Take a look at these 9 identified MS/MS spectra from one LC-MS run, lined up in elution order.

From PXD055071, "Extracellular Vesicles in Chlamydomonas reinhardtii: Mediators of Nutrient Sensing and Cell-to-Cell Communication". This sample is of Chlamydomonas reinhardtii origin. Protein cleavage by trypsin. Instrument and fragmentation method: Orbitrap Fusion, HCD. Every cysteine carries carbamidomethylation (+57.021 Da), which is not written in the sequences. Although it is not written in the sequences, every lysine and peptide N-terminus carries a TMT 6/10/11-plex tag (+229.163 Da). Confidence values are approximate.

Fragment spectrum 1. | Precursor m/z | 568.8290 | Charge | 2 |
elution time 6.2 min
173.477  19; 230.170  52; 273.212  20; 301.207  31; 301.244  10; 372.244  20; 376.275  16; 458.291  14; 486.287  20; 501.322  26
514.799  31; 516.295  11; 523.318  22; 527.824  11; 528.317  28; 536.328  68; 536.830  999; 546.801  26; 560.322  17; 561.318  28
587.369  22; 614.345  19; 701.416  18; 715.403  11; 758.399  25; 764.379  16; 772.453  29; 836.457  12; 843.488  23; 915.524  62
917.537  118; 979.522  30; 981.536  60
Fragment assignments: intact tag = 230.170, a1 = 273.212, b1 = 301.207, b2 = 372.244, y1 = 376.275, a3 = 458.291, b3 = 486.287, precursor-CH4SO++ = 536.830, y4-CH4SO = 587.369, b5 = 614.345, y5-CH4SO = 701.416, y6-CH4SO = 772.453, y6 = 836.457
Proposed sequence: AANGAM(+15.99)K
Match probability: 0.90
PTMs: oxidation on M6 | Elemental formula: C42[13C]8H87N11[15N]2O14S | Order taken from the database: G4-A5

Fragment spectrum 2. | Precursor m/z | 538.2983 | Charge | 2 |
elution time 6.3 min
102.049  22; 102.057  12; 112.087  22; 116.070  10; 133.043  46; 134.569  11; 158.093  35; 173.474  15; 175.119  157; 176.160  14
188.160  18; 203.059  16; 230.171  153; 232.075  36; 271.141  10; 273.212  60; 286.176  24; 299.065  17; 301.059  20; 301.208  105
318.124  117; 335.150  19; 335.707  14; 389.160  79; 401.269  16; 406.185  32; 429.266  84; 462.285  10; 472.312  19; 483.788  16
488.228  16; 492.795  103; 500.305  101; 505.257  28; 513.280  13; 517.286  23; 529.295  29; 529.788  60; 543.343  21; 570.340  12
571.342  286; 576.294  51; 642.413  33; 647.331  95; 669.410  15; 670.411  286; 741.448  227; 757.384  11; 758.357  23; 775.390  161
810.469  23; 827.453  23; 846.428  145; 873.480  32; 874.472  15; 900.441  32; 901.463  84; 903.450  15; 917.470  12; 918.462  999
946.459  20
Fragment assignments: imm. R-NH3 = 112.087, imm. C(cam) = 133.043, y1-NH3 = 158.093, y1 = 175.119, intact tag = 230.171, internal-AC = 232.075, internal-QAA = 271.141, a1 = 273.212, b1 = 301.208, y2-NH3 = 318.124, y2 = 335.150, y3-NH3 = 389.160, a2 = 401.269, y3 = 406.185, b2 = 429.266, a3 = 472.312, y4-NH3 = 488.228, b3 = 500.305, y4 = 505.257, precursor-H2O++ = 529.295, precursor-NH3++ = 529.788, a4 = 543.343, b4 = 571.342, y5 = 576.294, a5 = 642.413, y6 = 647.331, b5 = 670.411, b6 = 741.448, y7-NH3 = 758.357, y7 = 775.390
Proposed sequence: AQAAVACR
Match probability: 0.99
PTMs: only the fixed ones | Elemental formula: C41[13C]4H79N14[15N]O13S | From protein: Uncharacterized protein (CHLRE_12g546600v5, A8IYA1) | Species: Chlamydomonas reinhardtii | Order taken from the database: none

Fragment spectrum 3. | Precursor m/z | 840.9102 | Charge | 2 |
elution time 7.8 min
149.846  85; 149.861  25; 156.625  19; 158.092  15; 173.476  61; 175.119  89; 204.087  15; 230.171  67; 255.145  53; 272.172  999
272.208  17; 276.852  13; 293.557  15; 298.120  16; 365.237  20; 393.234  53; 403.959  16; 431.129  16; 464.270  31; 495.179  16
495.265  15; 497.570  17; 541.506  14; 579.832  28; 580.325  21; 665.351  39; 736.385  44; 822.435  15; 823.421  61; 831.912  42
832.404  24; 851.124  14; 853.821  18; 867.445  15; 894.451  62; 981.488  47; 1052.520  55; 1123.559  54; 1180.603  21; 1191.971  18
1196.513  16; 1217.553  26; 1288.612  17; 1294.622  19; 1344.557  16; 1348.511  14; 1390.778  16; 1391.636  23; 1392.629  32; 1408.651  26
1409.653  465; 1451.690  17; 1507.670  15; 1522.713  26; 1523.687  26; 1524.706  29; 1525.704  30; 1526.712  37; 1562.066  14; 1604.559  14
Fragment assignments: y1-NH3 = 158.092, y1 = 175.119, intact tag = 230.171, y2-NH3 = 255.145, y2 = 272.172, a1 = 365.237, b1 = 393.234, b2 = 464.270, b4 = 665.351, b5 = 736.385, b6 = 823.421, precursor-H2O++ = 831.912, precursor-NH3++ = 832.404, b7 = 894.451, b8 = 981.488, b9 = 1052.520, b10 = 1123.559, y14 = 1217.553, b13 = 1294.622, b14-H2O = 1391.636, b14-NH3 = 1392.629, b14 = 1409.653
Proposed sequence: YASNASASAAGGGDPR
Match probability: 0.99
PTMs: only the fixed ones | Elemental formula: C66[13C]4H110N21[15N]O26 | From protein: Vacuolar protein sorting-associated protein 35 (CHLRE_01g029650v5, A0A2K3E6N4) | Species: Chlamydomonas reinhardtii | Order taken from the database: S3-N4

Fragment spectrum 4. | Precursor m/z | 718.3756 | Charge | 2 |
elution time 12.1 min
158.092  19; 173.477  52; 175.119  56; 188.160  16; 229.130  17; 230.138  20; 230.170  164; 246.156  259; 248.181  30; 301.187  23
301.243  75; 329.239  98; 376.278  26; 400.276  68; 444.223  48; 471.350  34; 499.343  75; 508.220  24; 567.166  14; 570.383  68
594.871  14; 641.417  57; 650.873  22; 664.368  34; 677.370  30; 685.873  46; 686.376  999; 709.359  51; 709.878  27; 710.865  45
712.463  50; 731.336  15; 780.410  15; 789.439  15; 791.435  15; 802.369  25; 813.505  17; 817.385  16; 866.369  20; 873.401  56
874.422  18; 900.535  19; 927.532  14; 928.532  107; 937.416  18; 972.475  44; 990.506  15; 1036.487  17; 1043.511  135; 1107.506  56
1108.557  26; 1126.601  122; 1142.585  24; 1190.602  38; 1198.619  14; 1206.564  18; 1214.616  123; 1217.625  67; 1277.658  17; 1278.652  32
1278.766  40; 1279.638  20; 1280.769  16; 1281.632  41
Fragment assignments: y1-NH3 = 158.092, y1 = 175.119, y2-NH3 = 229.130, intact tag = 230.170, y2 = 246.156, a1 = 301.243, b1 = 329.239, b2 = 400.276, y4-CH4SO = 444.223, a3 = 471.350, b3 = 499.343, y4 = 508.220, b4 = 570.383, b5 = 641.417, precursor-CH4SO++ = 686.376, precursor-H2O++ = 709.359, b6 = 712.463, y7-CH4SO = 731.336, y8-CH4SO = 802.369, b7 = 813.505, y8 = 866.369, a8 = 900.535, b8 = 928.532, y9 = 937.416, y10-CH4SO = 972.475, y10 = 1036.487, y11-CH4SO = 1043.511, y11 = 1107.506, b10-CH4SO = 1126.601, b10 = 1190.602
Proposed sequence: VAVAAATDM(+15.99)DAR
Match probability: 0.99
PTMs: oxidation on M9 | Elemental formula: C56[13C]4H103N16[15N]O21S | From protein: Uncharacterized protein (CHLRE_13g584200v5, A8HU96) | Species: Chlamydomonas reinhardtii | Order taken from the database: M9-D10

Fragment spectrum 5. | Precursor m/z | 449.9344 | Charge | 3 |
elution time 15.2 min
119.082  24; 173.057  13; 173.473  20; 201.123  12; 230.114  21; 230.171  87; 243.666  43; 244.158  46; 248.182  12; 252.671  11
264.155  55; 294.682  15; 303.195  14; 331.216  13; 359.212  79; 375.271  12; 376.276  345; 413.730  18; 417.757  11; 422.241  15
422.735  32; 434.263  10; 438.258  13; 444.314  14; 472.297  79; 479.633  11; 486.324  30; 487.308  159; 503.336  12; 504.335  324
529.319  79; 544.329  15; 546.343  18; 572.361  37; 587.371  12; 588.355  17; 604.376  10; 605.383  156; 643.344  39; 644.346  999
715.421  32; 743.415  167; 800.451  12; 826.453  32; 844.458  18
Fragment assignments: internal-GD = 173.057, internal-VT = 201.123, internal-TQ = 230.114, intact tag = 230.171, y2-NH3++ = 244.158, y2++ = 252.671, y3-NH3++ = 294.682, y3++ = 303.195, a1 = 331.216, b1 = 359.212, y1 = 376.276, b2 = 472.297, y2-H2O = 486.324, y2-NH3 = 487.308, y2 = 504.335, b3 = 529.319, y3-H2O = 587.371, y3-NH3 = 588.355, y3 = 605.383, b4 = 644.346, a5 = 715.421, b5 = 743.415, b6-H2O = 826.453, b6 = 844.458
Proposed sequence: EIGDVTQK
Match probability: 0.99
PTMs: only the fixed ones | Elemental formula: C53[13C]8H104N12[15N]2O19 | From protein: Small ribosomal subunit protein uS7c (rps7, P48267) | Species: Chlamydomonas reinhardtii | Order taken from the database: none

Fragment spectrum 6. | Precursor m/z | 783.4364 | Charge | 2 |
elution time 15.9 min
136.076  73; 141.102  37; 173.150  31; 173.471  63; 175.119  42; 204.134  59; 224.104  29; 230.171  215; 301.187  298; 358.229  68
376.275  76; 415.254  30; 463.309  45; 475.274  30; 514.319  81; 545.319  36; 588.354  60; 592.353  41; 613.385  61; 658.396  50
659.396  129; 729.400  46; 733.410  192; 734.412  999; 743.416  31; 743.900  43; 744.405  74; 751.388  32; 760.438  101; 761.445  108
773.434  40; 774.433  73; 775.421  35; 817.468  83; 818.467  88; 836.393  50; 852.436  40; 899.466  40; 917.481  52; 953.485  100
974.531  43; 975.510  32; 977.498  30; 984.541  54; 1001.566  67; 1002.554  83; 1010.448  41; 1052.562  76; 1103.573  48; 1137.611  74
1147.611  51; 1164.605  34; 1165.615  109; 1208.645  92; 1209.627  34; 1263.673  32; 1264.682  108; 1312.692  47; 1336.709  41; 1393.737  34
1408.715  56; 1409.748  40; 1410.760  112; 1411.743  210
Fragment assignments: intact tag = 230.171, b1 = 358.229, y1 = 376.275, b2 = 415.254, y2 = 463.309, b3 = 514.319, y3 = 592.353, b4 = 613.385, precursor-H2O++ = 774.433, y5 = 852.436, y6 = 953.485, b7 = 974.531, y7 = 1052.562, b8 = 1103.573, y9 = 1208.645
Proposed sequence: QGVVTMEESK
Match probability: 0.99
PTMs: only the fixed ones | Elemental formula: C61[13C]8H118N14[15N]2O22S | From protein: Uncharacterized protein (CHLRE_07g339150v5, A8ITH8) | Species: Chlamydomonas reinhardtii | Order taken from the database: M6-E7

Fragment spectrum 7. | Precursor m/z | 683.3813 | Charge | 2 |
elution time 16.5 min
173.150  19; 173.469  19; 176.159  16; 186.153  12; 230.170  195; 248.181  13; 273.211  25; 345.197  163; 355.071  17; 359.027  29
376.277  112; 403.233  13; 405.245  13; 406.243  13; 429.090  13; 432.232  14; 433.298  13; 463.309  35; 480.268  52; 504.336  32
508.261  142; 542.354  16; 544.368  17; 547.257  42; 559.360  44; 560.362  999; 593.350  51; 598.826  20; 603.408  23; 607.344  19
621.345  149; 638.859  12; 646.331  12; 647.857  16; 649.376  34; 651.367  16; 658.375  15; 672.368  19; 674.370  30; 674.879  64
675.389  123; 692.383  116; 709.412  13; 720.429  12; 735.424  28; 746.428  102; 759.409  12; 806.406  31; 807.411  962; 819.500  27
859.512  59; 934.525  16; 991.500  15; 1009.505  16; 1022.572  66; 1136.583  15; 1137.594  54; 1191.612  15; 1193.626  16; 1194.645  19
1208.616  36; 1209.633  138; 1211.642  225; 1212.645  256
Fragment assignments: intact tag = 230.170, b2 = 432.232, b3 = 547.257, y3 = 607.344, b7++ = 638.859, b4 = 646.331, precursor-H2O++ = 674.370, y4 = 720.429, b5 = 759.409, y5 = 819.500, y6 = 934.525
Proposed sequence: SDDVLCKA
Match probability: 0.90
PTMs: only the fixed ones | Elemental formula: C52[13C]8H102N12[15N]2O19S | From protein: 20 kDa chaperonin, chloroplastic (CHLRE_12g505850v5, A8IJY7) | Species: Chlamydomonas reinhardtii | Order taken from the database: S1-D2, C6-K7

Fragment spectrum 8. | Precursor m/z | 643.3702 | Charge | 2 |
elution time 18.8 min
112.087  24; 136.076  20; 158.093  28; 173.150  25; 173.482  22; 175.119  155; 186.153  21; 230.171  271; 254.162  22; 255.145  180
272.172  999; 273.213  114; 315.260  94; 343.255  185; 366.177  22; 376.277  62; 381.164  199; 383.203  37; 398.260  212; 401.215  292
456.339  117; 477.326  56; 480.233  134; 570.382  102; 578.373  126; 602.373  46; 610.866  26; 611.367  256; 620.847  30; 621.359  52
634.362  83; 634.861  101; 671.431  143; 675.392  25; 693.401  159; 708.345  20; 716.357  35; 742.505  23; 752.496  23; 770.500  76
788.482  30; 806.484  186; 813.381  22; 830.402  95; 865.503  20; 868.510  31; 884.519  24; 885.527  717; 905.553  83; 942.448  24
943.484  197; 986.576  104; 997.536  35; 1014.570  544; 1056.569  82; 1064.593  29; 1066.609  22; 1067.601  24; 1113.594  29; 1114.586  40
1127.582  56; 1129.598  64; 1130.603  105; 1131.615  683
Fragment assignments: imm. R-NH3 = 112.087, y1-NH3 = 158.093, y1 = 175.119, intact tag = 230.171, y2-H2O = 254.162, y2-NH3 = 255.145, y2 = 272.172, a1 = 315.260, b1 = 343.255, y3-H2O = 383.203, y3 = 401.215, b2 = 456.339, b3 = 570.382, precursor-H2O++ = 634.362, precursor-NH3++ = 634.861, b4 = 671.431, y6 = 716.357, a5 = 742.505, b5 = 770.500, y7-NH3 = 813.381, y7 = 830.402, b6 = 885.527, y8 = 943.484, a7 = 986.576, b7-NH3 = 997.536, b7 = 1014.570
Proposed sequence: LLNTVDEPR
Match probability: 0.99
PTMs: only the fixed ones | Elemental formula: C53[13C]4H97N14[15N]O18 | From protein: Ionotropic glutamate receptor C-terminal domain-containing protein (CHLRE_16g685650v5, A0A2K3CUR4) | Species: Chlamydomonas reinhardtii | Order taken from the database: none

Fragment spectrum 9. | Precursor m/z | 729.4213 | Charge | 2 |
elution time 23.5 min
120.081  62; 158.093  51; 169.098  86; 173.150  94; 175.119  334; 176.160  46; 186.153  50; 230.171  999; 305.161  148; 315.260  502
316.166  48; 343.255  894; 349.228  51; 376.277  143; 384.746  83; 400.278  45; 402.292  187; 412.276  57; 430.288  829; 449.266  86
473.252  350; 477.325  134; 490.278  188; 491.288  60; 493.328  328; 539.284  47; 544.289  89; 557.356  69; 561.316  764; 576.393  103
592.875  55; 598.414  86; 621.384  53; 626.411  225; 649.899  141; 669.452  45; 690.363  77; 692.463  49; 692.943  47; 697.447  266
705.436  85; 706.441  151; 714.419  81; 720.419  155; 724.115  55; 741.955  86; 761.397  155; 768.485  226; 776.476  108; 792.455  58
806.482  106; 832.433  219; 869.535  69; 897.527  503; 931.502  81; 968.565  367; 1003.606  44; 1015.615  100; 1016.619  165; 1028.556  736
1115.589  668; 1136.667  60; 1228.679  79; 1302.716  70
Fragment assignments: imm. F = 120.081, y1-NH3 = 158.093, internal-AP = 169.098, y1 = 175.119, intact tag = 230.171, y2-NH3 = 305.161, a1 = 315.260, internal-PAF = 316.166, b1 = 343.255, a2 = 402.292, b2-H2O = 412.276, b2 = 430.288, y4-NH3 = 473.252, y4 = 490.278, internal-PVAAEA = 539.284, y5-NH3 = 544.289, y5 = 561.316, a4 = 598.414, b4 = 626.411, a5 = 669.452, y6 = 690.363, b5 = 697.447, precursor-H2O++ = 720.419, y7 = 761.397, b6 = 768.485, y8 = 832.433, a7 = 869.535, b7 = 897.527, y9 = 931.502, b8 = 968.565, y10 = 1028.556, y11 = 1115.589
Proposed sequence: LSPVAAEAPAFR
Match probability: 0.99
PTMs: only the fixed ones | Elemental formula: C64[13C]4H109N16[15N]O18 | Order taken from the database: P9-F11